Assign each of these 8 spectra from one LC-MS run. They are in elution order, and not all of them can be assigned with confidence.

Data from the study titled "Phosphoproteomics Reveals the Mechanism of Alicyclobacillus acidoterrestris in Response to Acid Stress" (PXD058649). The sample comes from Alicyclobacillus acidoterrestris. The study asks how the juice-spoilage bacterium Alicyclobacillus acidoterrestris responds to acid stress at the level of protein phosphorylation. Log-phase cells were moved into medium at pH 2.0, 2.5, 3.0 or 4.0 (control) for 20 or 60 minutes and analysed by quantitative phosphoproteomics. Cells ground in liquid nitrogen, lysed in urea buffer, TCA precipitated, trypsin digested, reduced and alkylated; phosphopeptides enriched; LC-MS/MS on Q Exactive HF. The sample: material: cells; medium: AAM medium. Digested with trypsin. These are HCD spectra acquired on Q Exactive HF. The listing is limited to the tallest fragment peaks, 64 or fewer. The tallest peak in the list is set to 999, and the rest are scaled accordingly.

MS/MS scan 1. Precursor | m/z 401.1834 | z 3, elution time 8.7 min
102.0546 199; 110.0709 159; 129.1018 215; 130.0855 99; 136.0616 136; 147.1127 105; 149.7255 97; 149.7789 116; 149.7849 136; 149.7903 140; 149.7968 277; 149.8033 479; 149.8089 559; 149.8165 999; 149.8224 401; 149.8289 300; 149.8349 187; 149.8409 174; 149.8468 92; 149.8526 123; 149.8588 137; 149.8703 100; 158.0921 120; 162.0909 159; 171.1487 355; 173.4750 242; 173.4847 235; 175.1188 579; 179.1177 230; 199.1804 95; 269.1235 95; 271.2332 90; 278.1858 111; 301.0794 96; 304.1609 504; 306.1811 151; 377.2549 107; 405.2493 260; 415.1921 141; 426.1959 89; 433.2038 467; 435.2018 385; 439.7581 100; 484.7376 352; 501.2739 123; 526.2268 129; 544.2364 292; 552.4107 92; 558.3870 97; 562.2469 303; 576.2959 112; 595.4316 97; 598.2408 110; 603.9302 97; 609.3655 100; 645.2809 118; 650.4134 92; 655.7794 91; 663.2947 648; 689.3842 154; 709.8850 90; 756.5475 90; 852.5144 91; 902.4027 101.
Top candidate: no confident match
Measured neutral mass: 1200.528 Da

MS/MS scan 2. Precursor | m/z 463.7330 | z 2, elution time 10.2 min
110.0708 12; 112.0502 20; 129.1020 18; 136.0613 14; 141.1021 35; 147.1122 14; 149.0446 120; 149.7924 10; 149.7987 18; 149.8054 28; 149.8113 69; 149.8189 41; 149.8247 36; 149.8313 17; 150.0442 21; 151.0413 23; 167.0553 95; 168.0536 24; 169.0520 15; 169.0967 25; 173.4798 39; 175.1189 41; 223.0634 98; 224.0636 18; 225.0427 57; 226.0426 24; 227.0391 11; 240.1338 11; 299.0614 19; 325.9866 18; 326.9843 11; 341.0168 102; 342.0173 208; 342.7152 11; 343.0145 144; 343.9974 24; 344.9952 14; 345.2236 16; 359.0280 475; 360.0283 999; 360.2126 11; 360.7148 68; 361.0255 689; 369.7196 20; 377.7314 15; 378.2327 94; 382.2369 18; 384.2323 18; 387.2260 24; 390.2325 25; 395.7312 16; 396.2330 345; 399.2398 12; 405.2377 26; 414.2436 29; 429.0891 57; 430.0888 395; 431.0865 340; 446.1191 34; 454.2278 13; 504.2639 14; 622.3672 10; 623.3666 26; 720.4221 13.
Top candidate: none found
Measured neutral mass: 925.451 Da

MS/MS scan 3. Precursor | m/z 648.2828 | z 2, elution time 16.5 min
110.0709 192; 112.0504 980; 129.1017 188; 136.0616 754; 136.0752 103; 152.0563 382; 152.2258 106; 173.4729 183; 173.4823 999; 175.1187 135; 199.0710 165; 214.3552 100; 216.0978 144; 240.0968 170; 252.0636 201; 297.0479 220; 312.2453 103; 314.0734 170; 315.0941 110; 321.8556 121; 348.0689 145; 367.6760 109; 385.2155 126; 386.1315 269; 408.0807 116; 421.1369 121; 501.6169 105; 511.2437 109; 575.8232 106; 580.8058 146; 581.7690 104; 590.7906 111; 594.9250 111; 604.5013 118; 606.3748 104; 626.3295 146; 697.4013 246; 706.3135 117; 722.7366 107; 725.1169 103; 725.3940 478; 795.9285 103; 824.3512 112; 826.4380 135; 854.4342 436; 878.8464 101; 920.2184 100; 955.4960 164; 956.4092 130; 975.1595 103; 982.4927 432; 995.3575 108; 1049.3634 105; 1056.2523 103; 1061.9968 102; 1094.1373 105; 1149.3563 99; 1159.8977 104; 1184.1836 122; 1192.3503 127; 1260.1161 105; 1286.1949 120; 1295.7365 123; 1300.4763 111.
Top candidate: VREPGSVEQQS(+79.97)
Confidence: 0.70
Measured neutral mass: 1294.551 Da
Peak labels: y2-H3PO4 at 216.0978, y2-NH3 at 297.0479, y2 at 314.0734, b3 at 385.2155, b6 at 626.3295, a7 at 697.4013, b7 at 725.3940, a8 at 826.4380, b8 at 854.4342, b9 at 982.4927

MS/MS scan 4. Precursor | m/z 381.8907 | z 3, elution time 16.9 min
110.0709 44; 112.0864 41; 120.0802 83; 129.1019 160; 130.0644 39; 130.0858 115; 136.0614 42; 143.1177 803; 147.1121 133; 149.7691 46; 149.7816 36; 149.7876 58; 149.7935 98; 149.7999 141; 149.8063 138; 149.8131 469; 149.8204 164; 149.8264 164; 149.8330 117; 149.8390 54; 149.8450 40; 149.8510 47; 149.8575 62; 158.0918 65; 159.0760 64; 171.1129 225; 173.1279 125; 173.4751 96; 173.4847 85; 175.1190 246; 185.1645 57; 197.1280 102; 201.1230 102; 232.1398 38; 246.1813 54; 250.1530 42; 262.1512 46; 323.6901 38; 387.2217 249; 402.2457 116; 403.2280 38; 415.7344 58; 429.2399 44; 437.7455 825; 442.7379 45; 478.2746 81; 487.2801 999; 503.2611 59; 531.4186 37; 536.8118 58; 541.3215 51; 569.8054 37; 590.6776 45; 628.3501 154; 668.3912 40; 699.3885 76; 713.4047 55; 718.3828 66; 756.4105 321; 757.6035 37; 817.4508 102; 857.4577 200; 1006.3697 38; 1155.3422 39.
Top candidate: AVVTGASRGIGR
Confidence: 0.98
Chemical formula: C47H86N18O15
Precursor error: -1.5 ppm
Organism: Alicyclobacillus acidoterrestris
Measured neutral mass: 1142.650 Da
Peak labels: imm R-NH3 at 112.0864, a2 at 143.1177, y1-NH3 at 158.0918, int(TG) at 159.0760, b2 at 171.1129, int(VT-CO) at 173.1279, y1 at 175.1190, int(VT) at 201.1230, y2 at 232.1398, y8(2+) at 387.2217, y4 at 402.2457, y9(2+) at 437.7455, y10-H2O(2+) at 478.2746, y10(2+) at 487.2801, y11(2+) at 536.8118, y5-NH3 at 541.3215, y6-NH3 at 628.3501, y7-NH3 at 699.3885, y8-NH3 at 756.4105, y9-NH3 at 857.4577

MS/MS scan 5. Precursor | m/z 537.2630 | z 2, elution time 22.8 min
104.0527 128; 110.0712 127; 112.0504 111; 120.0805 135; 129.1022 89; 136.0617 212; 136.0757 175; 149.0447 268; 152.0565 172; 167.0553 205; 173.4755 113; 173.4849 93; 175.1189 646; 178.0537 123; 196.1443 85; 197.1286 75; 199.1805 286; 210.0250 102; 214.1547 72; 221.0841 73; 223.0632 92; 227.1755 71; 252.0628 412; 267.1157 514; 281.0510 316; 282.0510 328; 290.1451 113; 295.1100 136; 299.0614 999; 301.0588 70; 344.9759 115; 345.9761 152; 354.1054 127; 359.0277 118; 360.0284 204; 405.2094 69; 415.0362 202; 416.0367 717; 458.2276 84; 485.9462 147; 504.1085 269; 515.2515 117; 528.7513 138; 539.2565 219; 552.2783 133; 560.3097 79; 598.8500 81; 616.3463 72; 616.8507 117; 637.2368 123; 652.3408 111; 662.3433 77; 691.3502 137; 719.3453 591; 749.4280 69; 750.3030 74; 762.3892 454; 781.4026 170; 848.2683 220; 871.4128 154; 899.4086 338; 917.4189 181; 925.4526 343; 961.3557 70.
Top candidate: MYARFTER
Confidence: 0.60
Measured neutral mass: 1072.511 Da
Peak labels: imm M at 104.0527, imm F at 120.0805, imm Y at 136.0757, y1 at 175.1189, a2 at 267.1157, b2 at 295.1100, y3 at 405.2094, parent-NH3(2+) at 528.7513, y4 at 552.2783, y5-NH3 at 691.3502, y6-NH3 at 762.3892, a7 at 871.4128, b7 at 899.4086, y7-NH3 at 925.4526

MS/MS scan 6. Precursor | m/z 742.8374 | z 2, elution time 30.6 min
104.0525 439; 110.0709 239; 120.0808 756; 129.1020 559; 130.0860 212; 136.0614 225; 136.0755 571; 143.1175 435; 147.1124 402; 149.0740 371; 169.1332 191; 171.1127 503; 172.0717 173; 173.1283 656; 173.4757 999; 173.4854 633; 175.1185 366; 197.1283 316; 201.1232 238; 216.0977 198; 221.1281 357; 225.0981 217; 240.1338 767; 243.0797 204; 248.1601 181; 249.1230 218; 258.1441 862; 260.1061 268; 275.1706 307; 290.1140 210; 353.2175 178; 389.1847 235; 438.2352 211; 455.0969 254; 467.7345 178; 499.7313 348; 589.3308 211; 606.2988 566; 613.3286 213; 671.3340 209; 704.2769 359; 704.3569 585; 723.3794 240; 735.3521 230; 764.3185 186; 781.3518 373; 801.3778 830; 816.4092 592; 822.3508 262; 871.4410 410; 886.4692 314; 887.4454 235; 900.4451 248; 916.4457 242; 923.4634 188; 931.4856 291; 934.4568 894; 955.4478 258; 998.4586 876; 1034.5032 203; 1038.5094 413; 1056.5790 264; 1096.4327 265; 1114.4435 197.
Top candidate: unidentified
Measured neutral mass: 1483.660 Da

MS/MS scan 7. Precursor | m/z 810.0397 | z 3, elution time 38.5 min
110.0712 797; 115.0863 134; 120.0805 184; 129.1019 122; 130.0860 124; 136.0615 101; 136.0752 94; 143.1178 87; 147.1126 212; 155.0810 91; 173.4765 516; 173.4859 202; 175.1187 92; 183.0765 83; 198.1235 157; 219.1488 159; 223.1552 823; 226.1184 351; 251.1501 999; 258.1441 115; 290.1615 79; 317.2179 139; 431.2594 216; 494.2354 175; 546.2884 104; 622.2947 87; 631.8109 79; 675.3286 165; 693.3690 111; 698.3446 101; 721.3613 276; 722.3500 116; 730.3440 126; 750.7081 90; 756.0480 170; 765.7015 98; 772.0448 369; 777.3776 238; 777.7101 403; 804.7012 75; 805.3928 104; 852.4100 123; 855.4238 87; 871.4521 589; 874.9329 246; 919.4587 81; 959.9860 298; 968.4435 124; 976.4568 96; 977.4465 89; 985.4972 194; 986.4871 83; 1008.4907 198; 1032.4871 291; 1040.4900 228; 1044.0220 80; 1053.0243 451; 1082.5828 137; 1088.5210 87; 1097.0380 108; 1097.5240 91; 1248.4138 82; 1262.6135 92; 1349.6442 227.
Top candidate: HLGADAGVM(+15.99)ISAS(+79.97)HNPVEDNGIK
Confidence: 0.95
Chemical formula: C98H159N30O38PS
Precursor error: +3.4 ppm
Organism: Alicyclobacillus acidoterrestris
Measured neutral mass: 2427.097 Da
Peak labels: imm H at 110.0712, y1-H2O at 129.1019, y1-NH3 at 130.0860, y1 at 147.1126, a2 at 223.1552, b2 at 251.1501, b3-H2O at 290.1615, y3 at 317.2179, y4 at 431.2594, b5 at 494.2354, y5 at 546.2884, b7 at 622.2947, y12-H3PO4(2+) at 631.8109, y6 at 675.3286, a8 at 693.3690, b8 at 721.3613, b15-H3PO4(2+) at 730.3440, parent-H3PO4(3+) at 777.3776, parent-H3PO4(3+) isotope at 777.7101, y15-H3PO4(2+) at 805.3928, y8 at 871.4521, y19-H3PO4(2+) at 976.4568, y9 at 985.4972, y21-H3PO4(2+) at 1040.4900, y22-H3PO4(2+) at 1097.0380, y12-H3PO4 at 1262.6135, y13-H3PO4 at 1349.6442

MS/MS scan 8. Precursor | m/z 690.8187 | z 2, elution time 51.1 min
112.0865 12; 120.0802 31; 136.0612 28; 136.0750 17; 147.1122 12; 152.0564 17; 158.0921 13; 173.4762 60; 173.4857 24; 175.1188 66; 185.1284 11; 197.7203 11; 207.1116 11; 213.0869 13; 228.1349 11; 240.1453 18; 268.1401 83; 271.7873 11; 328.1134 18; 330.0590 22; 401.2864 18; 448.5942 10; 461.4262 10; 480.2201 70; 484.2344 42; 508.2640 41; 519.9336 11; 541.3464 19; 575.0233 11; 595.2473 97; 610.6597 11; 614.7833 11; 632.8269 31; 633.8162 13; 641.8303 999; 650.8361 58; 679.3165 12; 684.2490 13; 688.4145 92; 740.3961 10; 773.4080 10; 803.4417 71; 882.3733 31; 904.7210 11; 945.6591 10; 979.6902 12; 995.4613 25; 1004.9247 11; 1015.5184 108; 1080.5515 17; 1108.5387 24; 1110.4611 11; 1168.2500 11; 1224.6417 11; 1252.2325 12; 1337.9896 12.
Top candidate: (-17.03)-QRPDDFAS(+79.97)LLR
Confidence: 0.95
Chemical formula: C57H90N17O21P
Precursor error: -0.5 ppm
Organism: Alicyclobacillus acidoterrestris
Measured neutral mass: 1379.623 Da
Peak labels: imm R-NH3 at 112.0865, imm F at 120.0802, y1-NH3 at 158.0921, y1 at 175.1188, int(PD) at 213.0869, a2 at 240.1453, b2 at 268.1401, int(PDD) at 328.1134, y3 at 401.2864, b4 at 480.2201, y9-H3PO4(2+) at 508.2640, y5-H3PO4 at 541.3464, b5 at 595.2473, parent-H3PO4(2+) at 641.8303, y6-H3PO4 at 688.4145, y7-H3PO4 at 803.4417, b8-H3PO4 at 882.3733, b9-H3PO4 at 995.4613, y9-H3PO4 at 1015.5184, b10-H3PO4 at 1108.5387